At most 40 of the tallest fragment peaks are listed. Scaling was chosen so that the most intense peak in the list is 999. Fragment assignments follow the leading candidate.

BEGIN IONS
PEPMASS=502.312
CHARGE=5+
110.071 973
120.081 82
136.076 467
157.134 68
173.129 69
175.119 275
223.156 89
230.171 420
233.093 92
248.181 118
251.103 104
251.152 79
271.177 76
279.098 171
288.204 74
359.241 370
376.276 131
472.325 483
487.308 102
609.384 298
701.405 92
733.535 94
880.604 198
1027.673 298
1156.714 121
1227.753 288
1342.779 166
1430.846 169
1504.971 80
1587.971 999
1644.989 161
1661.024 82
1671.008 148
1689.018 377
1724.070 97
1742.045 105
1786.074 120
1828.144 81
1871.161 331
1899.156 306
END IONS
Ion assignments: 175.12 is y1, 288.20 is y2, 359.24 is y3, 472.33 is y4, 609.38 is y5, 487.31 is b3, 701.41 is b5, 1587.97 is b9, 1689.02 is b10, 1786.07 is b11, 1899.16 is b12, 271.18 is y2-NH3, 1671.01 is b10-H2O, 1661.02 is a10, 1871.16 is a12, 223.16 is internal LH-CO, 251.15 is internal LH, 110.07 is H immonium, 230.17 is intact tag
Likeliest peptide: [TMT6plex]-VSAVDK[TMT6plex]K[TMT6plex]GDTPLHIAIR (near certain, 99%)
Modifications: a TMT 6/10/11-plex tag on the N-terminus, a TMT 6/10/11-plex tag on K6 and a TMT 6/10/11-plex tag on K7; Share of listed intensity explained: 64%; Bonds covered: 10 of 16; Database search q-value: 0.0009; Protein match: Kinase D-interacting substrate of 220 kDa (KIDINS220, Q9ULH0); Protein positions: 361-377

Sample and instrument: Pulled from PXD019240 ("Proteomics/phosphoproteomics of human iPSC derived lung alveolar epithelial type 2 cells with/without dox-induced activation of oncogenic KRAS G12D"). The sample analysed here came from Homo sapiens. Proteins were proteolysed with trypsin. The instrument in this experiment was Q Exactive HF-X. Processing: isotope clusters collapsed and converted to charge 1; other peaks left as measured.